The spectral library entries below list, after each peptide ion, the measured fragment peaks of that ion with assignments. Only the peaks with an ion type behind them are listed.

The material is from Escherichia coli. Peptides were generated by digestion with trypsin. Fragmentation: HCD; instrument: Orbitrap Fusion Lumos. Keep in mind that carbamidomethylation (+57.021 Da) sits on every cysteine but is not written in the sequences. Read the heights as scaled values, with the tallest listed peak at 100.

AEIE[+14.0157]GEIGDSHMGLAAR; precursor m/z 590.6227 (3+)
173.0926 18 a2
175.1195 4 y1
201.0876 38 b2
229.1554 7 internal-IE[+14.0157]-CO
257.1504 8 internal-IE[+14.0157]
314.1721 21 b3
330.1309 4 internal-E[+14.0157]GE
421.7202 6 y8^2+
457.2310 7 b4
487.3004 9 y5
507.7445 20 y10^2+
523.9295 30 y15^3+
564.2867 19 y11^2+
584.6185 6 precursor-H2O^3+
618.3410 8 y6
628.8080 7 y12^2+
657.3189 100 y13^2+
719.8428 8 y14-H2O^2+
728.8486 74 y14^2+
755.4023 5 y7
785.3901 50 y15^2+
842.4315 7 y8
957.4578 4 y9
1014.4802 14 y10
Estimated probability: 90%